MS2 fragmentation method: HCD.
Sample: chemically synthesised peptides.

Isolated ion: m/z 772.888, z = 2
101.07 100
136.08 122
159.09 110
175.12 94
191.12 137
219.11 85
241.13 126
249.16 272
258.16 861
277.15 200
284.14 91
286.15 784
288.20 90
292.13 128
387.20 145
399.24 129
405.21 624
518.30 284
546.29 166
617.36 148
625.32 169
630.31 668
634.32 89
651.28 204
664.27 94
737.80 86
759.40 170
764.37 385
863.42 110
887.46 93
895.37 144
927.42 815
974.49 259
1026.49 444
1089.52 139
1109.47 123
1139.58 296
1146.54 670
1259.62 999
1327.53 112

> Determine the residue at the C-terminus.
R, that is, arginine.

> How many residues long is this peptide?
13 residues.

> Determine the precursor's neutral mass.
The expression (m/z − 1.00728) × 2 evaluates to 1543.761 Da.

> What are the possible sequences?
1) WVLGDSQNVEELR (very high)

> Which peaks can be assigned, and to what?
175.12 y1 | 288.20 y2 | 546.29 y4 | 759.40 y6 | 887.46 y7 | 974.49 y8 | 1089.52 y9 | 1146.54 y10 | 1259.62 y11 | 630.31 y11++ | 286.15 b2 | 399.24 b3 | 258.16 a2 | 764.37 precursor-NH3++ | 101.07 Q immonium | 159.09 W immonium

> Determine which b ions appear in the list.
b2 and b3.

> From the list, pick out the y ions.
y1, y2, y4, y6, y7, y8, y9, y10 and y11.